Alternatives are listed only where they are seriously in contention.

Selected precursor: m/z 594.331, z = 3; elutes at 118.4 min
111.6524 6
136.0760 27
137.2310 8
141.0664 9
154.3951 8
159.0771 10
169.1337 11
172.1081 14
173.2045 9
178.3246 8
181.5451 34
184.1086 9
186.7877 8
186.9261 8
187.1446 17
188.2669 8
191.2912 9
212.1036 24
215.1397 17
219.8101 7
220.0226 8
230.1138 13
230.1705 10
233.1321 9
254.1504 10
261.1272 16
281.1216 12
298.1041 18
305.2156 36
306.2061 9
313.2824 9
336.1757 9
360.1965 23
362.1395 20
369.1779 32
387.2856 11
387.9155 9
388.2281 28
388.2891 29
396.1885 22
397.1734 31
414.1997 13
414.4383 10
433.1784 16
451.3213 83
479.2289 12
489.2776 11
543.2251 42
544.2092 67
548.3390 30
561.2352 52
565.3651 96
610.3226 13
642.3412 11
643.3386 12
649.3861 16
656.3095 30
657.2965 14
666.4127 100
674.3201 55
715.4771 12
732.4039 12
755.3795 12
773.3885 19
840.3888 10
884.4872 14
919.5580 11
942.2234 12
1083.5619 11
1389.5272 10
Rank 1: QADVM(ox)IVAGTLTNK(tmtpro) - confident
Molecular formula: C70[13C]7H134N18[15N]2O25S
Calculated monoisotopic mass: 1779.9725 Da
Share of listed intensity explained: 67%
Bonds covered: 7 of 13
Taxon: Mus musculus
Observed mass: 1779.971 Da
Residues the ladder does not order: Q1-V4, A8-L11
Marked peaks: GT-H2O internal 141.0664 | GT internal 159.0771 | a2 172.1081 | TL-CO internal 187.1446 | AGT-H2O internal 212.1036 | TL internal 215.1397 | AGT internal 230.1138 | M(ox)I-CO internal 233.1321 | M(ox)I internal 261.1272 | b3-NH3 298.1041 | whole tag 305.2156 | VM(ox)I internal 360.1965 | DVM(ox) internal 362.1395 | b4-H2O 396.1885 | b4-NH3 397.1734 | b4 414.1997 | ADVM(ox) internal 433.1784 | y1 451.3213 | b5-H2O 543.2251 | b5-NH3 544.2092 | y2-NH3 548.3390 | b5 561.2352 | y2 565.3651 | b6-CH4SO 610.3226 | y3-NH3 649.3861 | b6-H2O 656.3095 | b6-NH3 657.2965 | y3 666.4127 | b6 674.3201 | b7-H2O 755.3795 | b7 773.3885 | y6-H2O 919.5580

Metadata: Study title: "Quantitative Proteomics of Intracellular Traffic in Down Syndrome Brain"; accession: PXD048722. Organism: Mus musculus. Conditions of this sample: strain: Ts65Dn x B6C3F1 offspring; material: cerebral cortex synaptic fraction; extract: Triton-insoluble synaptic fraction. Digestion enzyme: trypsin. The instrument used was Orbitrap Fusion.